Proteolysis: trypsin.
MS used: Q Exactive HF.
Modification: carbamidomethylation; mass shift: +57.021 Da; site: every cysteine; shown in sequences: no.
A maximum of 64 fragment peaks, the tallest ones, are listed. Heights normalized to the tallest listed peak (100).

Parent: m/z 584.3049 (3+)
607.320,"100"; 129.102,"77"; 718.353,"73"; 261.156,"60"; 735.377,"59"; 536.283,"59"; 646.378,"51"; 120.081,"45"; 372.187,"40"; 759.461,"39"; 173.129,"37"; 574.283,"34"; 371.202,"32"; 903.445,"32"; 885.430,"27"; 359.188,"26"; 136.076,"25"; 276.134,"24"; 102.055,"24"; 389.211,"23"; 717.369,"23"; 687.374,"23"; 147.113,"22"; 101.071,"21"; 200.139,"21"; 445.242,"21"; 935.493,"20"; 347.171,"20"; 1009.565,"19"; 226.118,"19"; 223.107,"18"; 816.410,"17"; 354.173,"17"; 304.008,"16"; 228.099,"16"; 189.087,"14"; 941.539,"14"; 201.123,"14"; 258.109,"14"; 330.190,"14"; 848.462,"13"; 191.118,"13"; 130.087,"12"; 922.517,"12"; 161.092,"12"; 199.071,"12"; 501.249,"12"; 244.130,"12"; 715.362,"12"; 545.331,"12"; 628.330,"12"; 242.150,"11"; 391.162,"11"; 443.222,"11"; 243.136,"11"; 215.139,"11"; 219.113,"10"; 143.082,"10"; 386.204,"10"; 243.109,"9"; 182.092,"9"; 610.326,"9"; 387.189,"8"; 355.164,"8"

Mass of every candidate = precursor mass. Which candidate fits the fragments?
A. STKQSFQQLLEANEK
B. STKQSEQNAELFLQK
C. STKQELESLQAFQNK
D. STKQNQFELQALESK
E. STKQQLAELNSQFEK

C, peptide STKQELESLQAFQNK. The b and y ions that match come to 4 for A, 4 for B, 14 for C, 3 for D and 3 for E.

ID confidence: secure, 99%
Interpreted peaks: 101.07 = Q immonium; 102.06 = E immonium; 120.08 = F immonium; 129.10 = y1-H2O; 130.09 = y1-NH3; 147.11 = y1; 161.09 = a2; 173.13 = int(SL-CO); 189.09 = b2; 191.12 = int(AF-CO); 201.12 = int(SL); 215.14 = int(EL-CO); 219.11 = int(AF); 242.15 = int(LQ); 243.11 = int(QN); 243.14 = int(EL); 244.13 = y2-NH3; 258.11 = int(QE); 261.16 = y2; 276.13 = int(FQ); 347.17 = int(QAF); 371.20 = y3-H2O; 372.19 = y3-NH3; 386.20 = int(KQE); 389.21 = y3; 443.22 = b8-H2O 2+; 445.24 = b4; 536.28 = y4; 574.28 = b5; 607.32 = y5; 687.37 = b6; 718.35 = y6-NH3; 735.38 = y6; 816.41 = b7; 848.46 = y7; 885.43 = b8-H2O; 903.45 = b8; 935.49 = y8